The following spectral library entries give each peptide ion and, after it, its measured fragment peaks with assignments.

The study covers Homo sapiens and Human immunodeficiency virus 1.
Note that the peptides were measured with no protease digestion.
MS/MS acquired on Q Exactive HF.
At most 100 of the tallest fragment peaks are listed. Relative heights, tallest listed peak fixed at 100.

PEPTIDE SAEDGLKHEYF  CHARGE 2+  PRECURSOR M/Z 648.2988
m/z: 91.054 Int.: 3
m/z: 102.055 Int.: 24 "imm. E"
m/z: 110.071 Int.: 19 "imm. H"
m/z: 115.087 Int.: 4
m/z: 120.081 Int.: 33 "imm. F"
m/z: 129.103 Int.: 52
m/z: 131.082 Int.: 75 "a2"
m/z: 136.076 Int.: 67 "imm. Y"
m/z: 143.118 Int.: 3
m/z: 159.077 Int.: 75 "b2"
m/z: 166.086 Int.: 28 "y1"
m/z: 173.092 Int.: 4 "int. AE-CO"
m/z: 173.129 Int.: 3
m/z: 182.082 Int.: 5
m/z: 183.149 Int.: 3
m/z: 201.087 Int.: 6 "int. AE"
m/z: 201.123 Int.: 7
m/z: 225.099 Int.: 3
m/z: 226.119 Int.: 2
m/z: 226.155 Int.: 3
m/z: 227.067 Int.: 5 "int. ED-H2O"
m/z: 231.125 Int.: 9
m/z: 240.134 Int.: 2
m/z: 245.077 Int.: 8 "int. ED"
m/z: 247.108 Int.: 4
m/z: 265.119 Int.: 9 "int. EY-CO"
m/z: 266.161 Int.: 2 "int. KH"
m/z: 267.109 Int.: 12 "int. HE"
m/z: 270.109 Int.: 2 "b3-H2O"
m/z: 275.103 Int.: 2 "int. EY-H2O"
m/z: 288.119 Int.: 13 "b3"
m/z: 293.114 Int.: 7 "int. EY"
m/z: 304.114 Int.: 7
m/z: 311.146 Int.: 3
m/z: 312.123 Int.: 2
m/z: 316.114 Int.: 3 "int. AED"
m/z: 329.150 Int.: 39 "y2"
m/z: 395.105 Int.: 3
m/z: 395.204 Int.: 4 "int. KHE"
m/z: 403.146 Int.: 9 "b4"
m/z: 412.162 Int.: 3 "int. HEY-H2O"
m/z: 418.257 Int.: 5
m/z: 430.173 Int.: 4 "int. HEY"
m/z: 442.158 Int.: 4 "b5-H2O"
m/z: 460.168 Int.: 4 "b5"
m/z: 475.223 Int.: 3 "b9-H2O 2+"
m/z: 476.164 Int.: 3
m/z: 477.220 Int.: 3
m/z: 533.284 Int.: 6
m/z: 545.258 Int.: 6 "a6"
m/z: 555.242 Int.: 4 "b6-H2O"
m/z: 558.268 Int.: 7 "int. KHEY"
m/z: 565.310 Int.: 10
m/z: 573.252 Int.: 6 "b6"
m/z: 595.252 Int.: 22 "y4"
m/z: 630.334 Int.: 3
m/z: 638.333 Int.: 3
m/z: 639.834 Int.: 3
m/z: 644.317 Int.: 4
m/z: 662.327 Int.: 7
m/z: 680.337 Int.: 12
m/z: 723.347 Int.: 17 "y5"
m/z: 728.374 Int.: 11
m/z: 791.369 Int.: 11
m/z: 803.442 Int.: 32
m/z: 809.380 Int.: 12
m/z: 820.396 Int.: 34 "b8-H2O"
m/z: 836.429 Int.: 5 "y6"
m/z: 838.407 Int.: 13 "b8"
m/z: 843.401 Int.: 19
m/z: 875.442 Int.: 3 "y7-H2O"
m/z: 885.435 Int.: 6
m/z: 893.453 Int.: 32 "y7"
m/z: 926.441 Int.: 10
m/z: 939.454 Int.: 23 "a9"
m/z: 944.446 Int.: 8
m/z: 949.439 Int.: 4 "b9-H2O"
m/z: 954.433 Int.: 21
m/z: 967.450 Int.: 100 "b9"
m/z: 972.444 Int.: 23
m/z: 990.468 Int.: 3 "y8-H2O"
m/z: 1008.480 Int.: 31 "y8"
m/z: 1015.486 Int.: 4
m/z: 1043.482 Int.: 8
m/z: 1084.506 Int.: 6
m/z: 1102.505 Int.: 55
m/z: 1112.501 Int.: 8 "b10-H2O"
m/z: 1119.513 Int.: 30 "y9-H2O"
m/z: 1122.574 Int.: 5
m/z: 1130.514 Int.: 58 "b10"
m/z: 1130.607 Int.: 4
m/z: 1137.523 Int.: 36 "y9"
m/z: 1148.522 Int.: 14
m/z: 1208.560 Int.: 13 "y10"
m/z: 1249.586 Int.: 4
m/z: 1276.673 Int.: 21
m/z: 1277.583 Int.: 15
m/z: 1293.670 Int.: 44
m/z: 1295.591 Int.: 95 "parent"
m/z: 1295.754 Int.: 8
Assignment confidence: almost certain, 99%

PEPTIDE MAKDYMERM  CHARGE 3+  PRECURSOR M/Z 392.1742
m/z: 84.081 Int.: 35 "imm. K-NH3"
m/z: 86.060 Int.: 3
m/z: 86.097 Int.: 28
m/z: 102.055 Int.: 4 "imm. E"
m/z: 104.053 Int.: 95 "imm. M"
m/z: 104.071 Int.: 30
m/z: 110.071 Int.: 12
m/z: 119.049 Int.: 3
m/z: 120.081 Int.: 27
m/z: 122.081 Int.: 16
m/z: 129.102 Int.: 100
m/z: 130.068 Int.: 4
m/z: 136.076 Int.: 43 "imm. Y"
m/z: 150.058 Int.: 3 "y1"
m/z: 155.118 Int.: 3
m/z: 156.077 Int.: 13
m/z: 165.055 Int.: 7
m/z: 166.086 Int.: 2
m/z: 167.081 Int.: 4
m/z: 175.090 Int.: 6 "a2"
m/z: 181.097 Int.: 3
m/z: 182.081 Int.: 11
m/z: 183.113 Int.: 3
m/z: 184.076 Int.: 2
m/z: 191.118 Int.: 3
m/z: 199.090 Int.: 3
m/z: 200.139 Int.: 17
m/z: 203.085 Int.: 2 "b2"
m/z: 211.090 Int.: 2
m/z: 213.572 Int.: 3
m/z: 217.134 Int.: 3
m/z: 226.119 Int.: 4
m/z: 227.085 Int.: 2
m/z: 233.165 Int.: 2
m/z: 244.130 Int.: 2
m/z: 245.096 Int.: 32
m/z: 245.113 Int.: 11
m/z: 251.103 Int.: 3
m/z: 269.124 Int.: 3
m/z: 272.124 Int.: 4
m/z: 286.151 Int.: 4
m/z: 289.133 Int.: 2 "y2-NH3"
m/z: 293.113 Int.: 3
m/z: 295.111 Int.: 2
m/z: 297.156 Int.: 3
m/z: 304.161 Int.: 10
m/z: 306.159 Int.: 16 "y2"
m/z: 315.166 Int.: 8 "int. AKD"
m/z: 322.655 Int.: 4
m/z: 323.106 Int.: 4
m/z: 325.151 Int.: 3
m/z: 328.166 Int.: 7
m/z: 340.161 Int.: 5
m/z: 374.181 Int.: 3
m/z: 374.217 Int.: 7
m/z: 385.237 Int.: 3
m/z: 400.165 Int.: 2
m/z: 417.191 Int.: 7 "y3-H2O"
m/z: 421.258 Int.: 2
m/z: 435.202 Int.: 61 "y3"
m/z: 446.207 Int.: 4 "b4"
m/z: 450.234 Int.: 7
m/z: 460.219 Int.: 2
m/z: 461.708 Int.: 2
m/z: 489.249 Int.: 4
m/z: 513.255 Int.: 3
m/z: 517.208 Int.: 3
m/z: 533.272 Int.: 16
m/z: 541.215 Int.: 5
m/z: 566.242 Int.: 33 "y4"
m/z: 581.276 Int.: 6 "a5"
m/z: 597.372 Int.: 4
m/z: 609.270 Int.: 6 "b5"
m/z: 616.308 Int.: 16
m/z: 619.290 Int.: 8
m/z: 621.346 Int.: 3
m/z: 664.312 Int.: 6
m/z: 692.382 Int.: 2
m/z: 695.281 Int.: 2
m/z: 706.435 Int.: 12
m/z: 713.291 Int.: 5
m/z: 729.305 Int.: 34 "y5"
m/z: 734.430 Int.: 16
m/z: 777.473 Int.: 3
m/z: 805.467 Int.: 6
m/z: 844.331 Int.: 79 "y6"
m/z: 862.486 Int.: 16
m/z: 894.413 Int.: 3
m/z: 912.423 Int.: 6
m/z: 955.408 Int.: 4 "y7-NH3"
m/z: 963.536 Int.: 7
m/z: 972.427 Int.: 22 "y7"
m/z: 991.531 Int.: 8
m/z: 995.461 Int.: 9
m/z: 995.505 Int.: 5
m/z: 1025.454 Int.: 4 "b8"
m/z: 1041.510 Int.: 8
m/z: 1043.464 Int.: 34 "y8"
m/z: 1053.449 Int.: 8
m/z: 1126.501 Int.: 24
Assignment confidence: almost certain, 99%

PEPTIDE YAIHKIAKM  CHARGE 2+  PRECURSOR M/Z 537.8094
m/z: 84.045 Int.: 16
m/z: 84.081 Int.: 90 "imm. K-NH3"
m/z: 86.097 Int.: 39 "imm. L/I"
m/z: 88.039 Int.: 3
m/z: 96.044 Int.: 4
m/z: 102.055 Int.: 6
m/z: 104.053 Int.: 3 "imm. M"
m/z: 104.071 Int.: 4
m/z: 110.071 Int.: 27 "imm. H"
m/z: 115.087 Int.: 5
m/z: 120.081 Int.: 33
m/z: 129.102 Int.: 100
m/z: 136.076 Int.: 32 "imm. Y"
m/z: 140.119 Int.: 5
m/z: 143.118 Int.: 5
m/z: 165.055 Int.: 8
m/z: 166.086 Int.: 5
m/z: 171.113 Int.: 5
m/z: 173.103 Int.: 4
m/z: 182.082 Int.: 21
m/z: 183.150 Int.: 3
m/z: 193.097 Int.: 4
m/z: 200.140 Int.: 5
m/z: 201.087 Int.: 2
m/z: 201.134 Int.: 5
m/z: 207.113 Int.: 9 "a2"
m/z: 223.108 Int.: 3
m/z: 226.155 Int.: 6
m/z: 233.165 Int.: 10
m/z: 235.108 Int.: 9 "b2"
m/z: 235.144 Int.: 4
m/z: 240.134 Int.: 6
m/z: 243.155 Int.: 4
m/z: 251.150 Int.: 3
m/z: 266.161 Int.: 2
m/z: 278.154 Int.: 3 "y2"
m/z: 281.150 Int.: 6
m/z: 304.187 Int.: 2
m/z: 311.146 Int.: 4
m/z: 334.714 Int.: 1
m/z: 363.717 Int.: 3 "b6 2+"
m/z: 371.240 Int.: 4
m/z: 376.725 Int.: 2
m/z: 379.246 Int.: 2 "int. IHK"
m/z: 385.238 Int.: 8
m/z: 390.230 Int.: 2 "b7-H2O 2+"
m/z: 390.722 Int.: 8 "b7-NH3 2+"
m/z: 399.236 Int.: 28 "b7 2+"
m/z: 413.251 Int.: 4
m/z: 426.259 Int.: 3
m/z: 434.772 Int.: 18
m/z: 435.213 Int.: 2
m/z: 439.765 Int.: 2
m/z: 440.257 Int.: 2
m/z: 441.318 Int.: 2 "int. KIAK"
m/z: 448.770 Int.: 16
m/z: 449.229 Int.: 3
m/z: 450.283 Int.: 2 "int. AIHK"
m/z: 457.257 Int.: 1 "a4"
m/z: 482.273 Int.: 4
m/z: 485.251 Int.: 2 "b4"
m/z: 553.311 Int.: 4
m/z: 578.378 Int.: 6
m/z: 590.370 Int.: 3 "y5"
m/z: 597.384 Int.: 3
m/z: 629.315 Int.: 3
m/z: 629.648 Int.: 3
m/z: 662.374 Int.: 2
m/z: 690.366 Int.: 5
m/z: 691.463 Int.: 5
m/z: 697.373 Int.: 2
m/z: 709.399 Int.: 2 "b6-NH3"
m/z: 726.427 Int.: 7 "b6"
m/z: 762.499 Int.: 2
m/z: 769.469 Int.: 2 "a7"
m/z: 777.401 Int.: 3
m/z: 780.438 Int.: 2 "b7-NH3"
m/z: 797.465 Int.: 14 "b7"
m/z: 821.411 Int.: 2
m/z: 840.512 Int.: 6 "y7"
m/z: 868.538 Int.: 2
m/z: 874.417 Int.: 2
m/z: 892.428 Int.: 6
m/z: 896.533 Int.: 5
m/z: 911.551 Int.: 3 "y8"
m/z: 925.562 Int.: 7 "b8"
m/z: 943.573 Int.: 3
m/z: 1055.568 Int.: 9
m/z: 1056.498 Int.: 2
m/z: 1073.500 Int.: 5
m/z: 1074.614 Int.: 14 "parent"
m/z: 1122.572 Int.: 3
m/z: 1154.546 Int.: 6
m/z: 1156.545 Int.: 2
m/z: 1241.579 Int.: 6
m/z: 1342.627 Int.: 5
m/z: 1413.661 Int.: 3
m/z: 1500.694 Int.: 7
m/z: 1628.791 Int.: 2
m/z: 1757.833 Int.: 2
Assignment confidence: almost certain, 99%

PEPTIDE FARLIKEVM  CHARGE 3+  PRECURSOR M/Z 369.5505
m/z: 84.081 Int.: 14 "imm. K-NH3"
m/z: 86.096 Int.: 18 "imm. L/I"
m/z: 87.044 Int.: 3
m/z: 100.095 Int.: 2
m/z: 101.060 Int.: 2
m/z: 103.054 Int.: 3
m/z: 104.053 Int.: 15 "imm. M"
m/z: 104.071 Int.: 2
m/z: 113.060 Int.: 18
m/z: 120.081 Int.: 100 "imm. F"
m/z: 123.026 Int.: 2
m/z: 123.117 Int.: 2
m/z: 129.055 Int.: 12
m/z: 129.091 Int.: 6
m/z: 129.102 Int.: 10
m/z: 131.070 Int.: 29
m/z: 133.032 Int.: 10
m/z: 136.076 Int.: 3
m/z: 147.102 Int.: 31
m/z: 149.081 Int.: 18
m/z: 150.059 Int.: 22 "y1"
m/z: 165.055 Int.: 1
m/z: 166.086 Int.: 3
m/z: 167.081 Int.: 2
m/z: 182.081 Int.: 2
m/z: 183.113 Int.: 3
m/z: 183.149 Int.: 1
m/z: 187.097 Int.: 4
m/z: 191.118 Int.: 4 "a2"
m/z: 195.113 Int.: 2
m/z: 197.176 Int.: 5
m/z: 201.123 Int.: 4
m/z: 202.107 Int.: 2
m/z: 203.102 Int.: 3
m/z: 203.128 Int.: 10
m/z: 205.107 Int.: 12
m/z: 211.119 Int.: 2
m/z: 212.956 Int.: 2
m/z: 219.113 Int.: 2 "b2"
m/z: 223.108 Int.: 1
m/z: 223.118 Int.: 3
m/z: 228.146 Int.: 1
m/z: 229.118 Int.: 2
m/z: 230.967 Int.: 6
m/z: 237.133 Int.: 1
m/z: 239.114 Int.: 2
m/z: 240.134 Int.: 2
m/z: 249.127 Int.: 4 "y2"
m/z: 261.133 Int.: 1
m/z: 277.165 Int.: 8
m/z: 279.144 Int.: 9
m/z: 290.970 Int.: 5
m/z: 297.155 Int.: 6
m/z: 313.235 Int.: 1
m/z: 339.203 Int.: 2 "int. KEV-H2O"
m/z: 341.229 Int.: 1 "int. ARL"
m/z: 341.266 Int.: 1
m/z: 351.201 Int.: 4
m/z: 352.213 Int.: 1
m/z: 357.214 Int.: 3 "int. KEV"
m/z: 375.214 Int.: 4 "b3"
m/z: 425.351 Int.: 1
m/z: 426.319 Int.: 3
m/z: 454.314 Int.: 6 "int. ARLI"
m/z: 458.260 Int.: 1
m/z: 460.303 Int.: 4 "a4"
m/z: 471.340 Int.: 2
m/z: 488.298 Int.: 5 "b4"
m/z: 506.264 Int.: 3 "y4"
m/z: 573.387 Int.: 13 "a5"
m/z: 582.409 Int.: 8
m/z: 601.382 Int.: 10 "b5"
m/z: 618.409 Int.: 5
m/z: 623.352 Int.: 2
m/z: 625.262 Int.: 2
m/z: 683.457 Int.: 1
m/z: 693.441 Int.: 7
m/z: 711.451 Int.: 12
m/z: 729.477 Int.: 6 "b6"
m/z: 782.523 Int.: 19
m/z: 810.520 Int.: 10
m/z: 820.539 Int.: 1
m/z: 840.507 Int.: 10 "b7-H2O"
m/z: 858.519 Int.: 13 "b7"
m/z: 865.562 Int.: 5
m/z: 888.533 Int.: 2 "y7"
m/z: 893.556 Int.: 2
m/z: 896.534 Int.: 3
m/z: 911.566 Int.: 13
m/z: 929.594 Int.: 12 "a8"
m/z: 957.588 Int.: 6 "b8"
m/z: 959.570 Int.: 20 "y8"
m/z: 967.609 Int.: 3
m/z: 1058.634 Int.: 7
Assignment confidence: almost certain, 99%

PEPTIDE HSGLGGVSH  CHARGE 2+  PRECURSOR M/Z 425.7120
m/z: 60.045 Int.: 6 "imm. S"
m/z: 70.065 Int.: 23
m/z: 72.081 Int.: 28 "imm. V"
m/z: 74.060 Int.: 4
m/z: 79.021 Int.: 8
m/z: 83.060 Int.: 2
m/z: 84.045 Int.: 3
m/z: 84.081 Int.: 33
m/z: 86.097 Int.: 19 "imm. L/I"
m/z: 102.055 Int.: 2
m/z: 104.071 Int.: 11
m/z: 110.071 Int.: 100 "imm. H"
m/z: 115.087 Int.: 4
m/z: 120.081 Int.: 10
m/z: 122.081 Int.: 5
m/z: 129.102 Int.: 70
m/z: 130.086 Int.: 2
m/z: 136.076 Int.: 2
m/z: 138.066 Int.: 2 "y1-H2O"
m/z: 143.118 Int.: 2 "int. GL-CO"
m/z: 147.113 Int.: 2
m/z: 155.118 Int.: 3
m/z: 156.077 Int.: 50 "y1"
m/z: 166.086 Int.: 11
m/z: 171.113 Int.: 5 "int. GL"
m/z: 179.092 Int.: 2
m/z: 180.077 Int.: 2
m/z: 183.113 Int.: 2
m/z: 187.108 Int.: 6 "int. VS"
m/z: 195.113 Int.: 2
m/z: 197.103 Int.: 4 "a2"
m/z: 200.139 Int.: 15
m/z: 207.087 Int.: 1 "b2-H2O"
m/z: 208.072 Int.: 1
m/z: 213.628 Int.: 6
m/z: 213.634 Int.: 2
m/z: 218.149 Int.: 2
m/z: 225.098 Int.: 30 "b2"
m/z: 226.155 Int.: 3
m/z: 230.113 Int.: 1
m/z: 230.150 Int.: 5
m/z: 241.129 Int.: 2
m/z: 243.109 Int.: 19 "y2"
m/z: 258.108 Int.: 2
m/z: 268.129 Int.: 2
m/z: 282.119 Int.: 2 "b3"
m/z: 283.177 Int.: 1
m/z: 284.161 Int.: 5
m/z: 286.139 Int.: 2
m/z: 294.181 Int.: 3
m/z: 297.192 Int.: 2
m/z: 304.020 Int.: 1
m/z: 311.171 Int.: 2
m/z: 327.177 Int.: 1
m/z: 329.181 Int.: 2
m/z: 340.198 Int.: 2
m/z: 341.146 Int.: 1
m/z: 345.867 Int.: 4
m/z: 347.863 Int.: 4
m/z: 359.155 Int.: 2
m/z: 367.208 Int.: 1 "a4"
m/z: 390.716 Int.: 4
m/z: 395.203 Int.: 2 "b4"
m/z: 395.228 Int.: 2
m/z: 397.231 Int.: 2
m/z: 397.930 Int.: 1
m/z: 407.276 Int.: 2
m/z: 408.200 Int.: 1
m/z: 408.788 Int.: 2
m/z: 408.821 Int.: 2
m/z: 408.866 Int.: 2
m/z: 408.885 Int.: 2
m/z: 408.902 Int.: 2
m/z: 408.918 Int.: 2
m/z: 408.932 Int.: 2
m/z: 443.259 Int.: 2
m/z: 456.220 Int.: 3 "y5"
m/z: 466.264 Int.: 1
m/z: 479.261 Int.: 3
m/z: 487.251 Int.: 1
m/z: 509.246 Int.: 3 "b6"
m/z: 523.288 Int.: 6
m/z: 540.277 Int.: 2
m/z: 558.287 Int.: 2
m/z: 580.318 Int.: 4 "a7"
m/z: 590.303 Int.: 2 "b7-H2O"
m/z: 608.314 Int.: 5 "b7"
m/z: 624.414 Int.: 1
m/z: 626.325 Int.: 6 "y7"
m/z: 634.319 Int.: 3
m/z: 652.330 Int.: 8
m/z: 659.325 Int.: 1
m/z: 677.334 Int.: 4 "b8-H2O"
m/z: 695.345 Int.: 4 "b8"
m/z: 713.356 Int.: 5 "y8"
m/z: 723.341 Int.: 2
m/z: 773.767 Int.: 1
m/z: 832.405 Int.: 19
m/z: 850.416 Int.: 20 "parent"
m/z: 851.458 Int.: 9
Assignment confidence: almost certain, 99%

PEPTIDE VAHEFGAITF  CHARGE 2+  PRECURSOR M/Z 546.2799
m/z: 84.044 Int.: 5 "imm. E-H2O"
m/z: 84.081 Int.: 15
m/z: 86.096 Int.: 100 "imm. L/I"
m/z: 87.055 Int.: 2
m/z: 101.071 Int.: 2
m/z: 102.055 Int.: 9 "imm. E"
m/z: 110.071 Int.: 4 "imm. H"
m/z: 120.081 Int.: 50 "imm. F"
m/z: 122.081 Int.: 2
m/z: 129.102 Int.: 13
m/z: 132.102 Int.: 2
m/z: 136.076 Int.: 6
m/z: 147.076 Int.: 1
m/z: 155.118 Int.: 1
m/z: 165.055 Int.: 1
m/z: 166.086 Int.: 52 "y1"
m/z: 171.113 Int.: 1 "b2"
m/z: 182.081 Int.: 3
m/z: 185.129 Int.: 2 "int. AI"
m/z: 185.165 Int.: 3
m/z: 187.108 Int.: 1
m/z: 187.144 Int.: 1 "int. IT-CO"
m/z: 197.128 Int.: 2 "int. IT-H2O"
m/z: 215.139 Int.: 5 "int. IT"
m/z: 219.149 Int.: 1
m/z: 221.129 Int.: 2
m/z: 229.166 Int.: 1
m/z: 233.150 Int.: 1
m/z: 233.165 Int.: 2
m/z: 235.144 Int.: 2
m/z: 240.134 Int.: 1
m/z: 242.150 Int.: 1 "int. GAI"
m/z: 243.134 Int.: 4
m/z: 249.124 Int.: 3 "y2-H2O"
m/z: 259.092 Int.: 1
m/z: 267.109 Int.: 1 "int. HE"
m/z: 267.134 Int.: 18 "y2"
m/z: 272.124 Int.: 1
m/z: 279.170 Int.: 12
m/z: 308.172 Int.: 3 "b3"
m/z: 314.171 Int.: 1
m/z: 319.111 Int.: 1
m/z: 343.161 Int.: 2
m/z: 385.208 Int.: 2
m/z: 410.240 Int.: 1
m/z: 415.169 Int.: 1
m/z: 428.251 Int.: 3
m/z: 437.215 Int.: 3 "b4"
m/z: 456.246 Int.: 2
m/z: 487.251 Int.: 7
m/z: 499.288 Int.: 2
m/z: 542.236 Int.: 1
m/z: 542.330 Int.: 1
m/z: 570.325 Int.: 18
m/z: 584.283 Int.: 2 "b5"
m/z: 585.288 Int.: 3
m/z: 609.372 Int.: 1
m/z: 613.273 Int.: 2
m/z: 641.305 Int.: 3 "b6"
m/z: 655.414 Int.: 2
m/z: 683.409 Int.: 17
m/z: 684.347 Int.: 3 "a7"
m/z: 699.367 Int.: 1
m/z: 712.341 Int.: 16 "b7"
m/z: 726.356 Int.: 1
m/z: 756.368 Int.: 2
m/z: 784.456 Int.: 3
m/z: 794.440 Int.: 2
m/z: 797.431 Int.: 2 "a8"
m/z: 811.467 Int.: 1
m/z: 812.451 Int.: 26
m/z: 825.425 Int.: 6 "b8"
m/z: 829.404 Int.: 1
m/z: 841.514 Int.: 2
m/z: 908.462 Int.: 1 "b9-H2O"
m/z: 925.535 Int.: 4
m/z: 926.473 Int.: 2 "b9"
Assignment confidence: almost certain, 99%